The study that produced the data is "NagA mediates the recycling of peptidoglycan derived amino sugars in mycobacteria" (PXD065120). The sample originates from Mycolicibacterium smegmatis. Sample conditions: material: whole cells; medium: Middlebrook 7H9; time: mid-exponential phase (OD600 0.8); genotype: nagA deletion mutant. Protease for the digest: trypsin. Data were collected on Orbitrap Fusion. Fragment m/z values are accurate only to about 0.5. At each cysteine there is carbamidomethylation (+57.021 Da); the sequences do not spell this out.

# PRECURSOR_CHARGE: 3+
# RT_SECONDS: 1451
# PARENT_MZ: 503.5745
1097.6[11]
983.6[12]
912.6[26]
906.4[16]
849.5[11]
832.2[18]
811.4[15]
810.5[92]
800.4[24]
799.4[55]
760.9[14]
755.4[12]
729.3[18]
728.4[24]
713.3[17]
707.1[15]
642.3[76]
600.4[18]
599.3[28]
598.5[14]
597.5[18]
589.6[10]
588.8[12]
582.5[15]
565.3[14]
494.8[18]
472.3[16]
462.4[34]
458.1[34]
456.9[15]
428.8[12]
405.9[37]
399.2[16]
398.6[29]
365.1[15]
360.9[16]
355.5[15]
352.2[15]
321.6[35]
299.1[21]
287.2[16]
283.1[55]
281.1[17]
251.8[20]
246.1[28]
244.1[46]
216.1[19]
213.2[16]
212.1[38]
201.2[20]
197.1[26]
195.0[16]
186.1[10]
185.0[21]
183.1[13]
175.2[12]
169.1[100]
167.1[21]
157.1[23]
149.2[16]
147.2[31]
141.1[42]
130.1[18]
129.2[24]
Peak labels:
y7: 799.4
b3: 244.1
y4: 462.4
y5: 599.3
y8: 912.6
y6: 728.4
y7 isotope: 800.4
y1-H2O: 157.1
a3: 216.1
y11 3+: 399.2
y8 2+: 456.9
y1: 175.2
y9: 983.6
y10: 1097.6
Peptide matches:
1. GGEAPNAIAEHTEGR, 0.99
Monoisotopic mass: 1507.7015 Da | Error: +0.1 ppm | Explained intensity: 22% | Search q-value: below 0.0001 | Protein: Peptidase M20 domain-containing protein 2 (MSMEG_1679, A0QT17)